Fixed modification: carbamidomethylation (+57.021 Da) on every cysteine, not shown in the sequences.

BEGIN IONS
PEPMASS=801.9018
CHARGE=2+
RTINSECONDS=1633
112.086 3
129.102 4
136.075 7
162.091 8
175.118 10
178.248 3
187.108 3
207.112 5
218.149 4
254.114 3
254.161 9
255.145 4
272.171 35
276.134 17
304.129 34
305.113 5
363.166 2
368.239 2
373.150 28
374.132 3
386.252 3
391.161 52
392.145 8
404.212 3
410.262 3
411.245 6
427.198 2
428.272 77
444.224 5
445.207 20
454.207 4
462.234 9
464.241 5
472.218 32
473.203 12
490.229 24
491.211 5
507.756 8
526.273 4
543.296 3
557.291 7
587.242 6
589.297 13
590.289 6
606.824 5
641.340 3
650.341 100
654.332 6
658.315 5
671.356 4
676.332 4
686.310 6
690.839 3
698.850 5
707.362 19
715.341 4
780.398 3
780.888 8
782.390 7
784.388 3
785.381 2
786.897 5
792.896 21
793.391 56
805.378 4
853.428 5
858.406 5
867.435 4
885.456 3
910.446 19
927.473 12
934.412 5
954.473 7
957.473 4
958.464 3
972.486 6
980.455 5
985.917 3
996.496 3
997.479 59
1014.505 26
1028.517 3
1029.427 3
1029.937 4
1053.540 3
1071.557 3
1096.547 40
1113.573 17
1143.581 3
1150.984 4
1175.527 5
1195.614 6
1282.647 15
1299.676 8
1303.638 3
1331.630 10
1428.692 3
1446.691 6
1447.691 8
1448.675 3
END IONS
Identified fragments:
175.118,y1 +R
272.171,y2 +P
428.272,y3 +R
543.296,y4 +D
671.356,y5 +Q
927.473,y8 +GAQ
464.241,y8²⁺
1014.505,y9 +S
507.756,y9²⁺
1113.573,y10 +V
557.291,y10²⁺
606.824,y11²⁺ +V
1299.676,y12 +S
650.341,y12²⁺
707.362,y13²⁺ +N
304.129,b2 +(+26.02)-YN
391.161,b3 +S
490.229,b4 +V
589.297,b5 +V
676.332,b6 +S
1175.527,b11
1331.630,b12 +R
1428.692,b13 +P
254.161,y2-H2O
255.145,y2-NH3
410.262,y3-H2O
411.245,y3-NH3
526.273,y4-NH3
654.332,y5-NH3
782.390,y6-NH3
853.428,y7-NH3
910.446,y8-NH3
996.496,y9-H2O
997.479,y9-NH3
1096.547,y10-NH3
1195.614,y11-NH3
1282.647,y12-NH3
641.340,y12-H2O²⁺
698.850,y13-NH3²⁺
373.150,b3-H2O
374.132,b3-NH3
472.218,b4-H2O
473.203,b4-NH3
658.315,b6-H2O
715.341,b7-H2O
162.091,a1
276.134,a2
363.166,a3
462.234,a4
1303.638,a12
792.896,parent-H2O²⁺
793.391,parent-NH3²⁺
187.108,SV internal
112.086,immonium R-NH3
136.075,immonium Y
Best match: (+26.02)-YNSVVSGAQQDRPR
Confidence in the match: probable, 85%
Could also be: none
Mods: an acetaldehyde adduct on the N-terminus | Calculated mass: 1601.7910 Da | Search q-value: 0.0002 | Neutral mass: 1601.789 Da

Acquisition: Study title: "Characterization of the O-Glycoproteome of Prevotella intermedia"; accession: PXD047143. Sample origin: Prevotella intermedia ATCC 25611 = DSM 20706. Experimental condition: strain: ATCC 25611. For digestion, trypsin was used. Instrument = Orbitrap Fusion Lumos.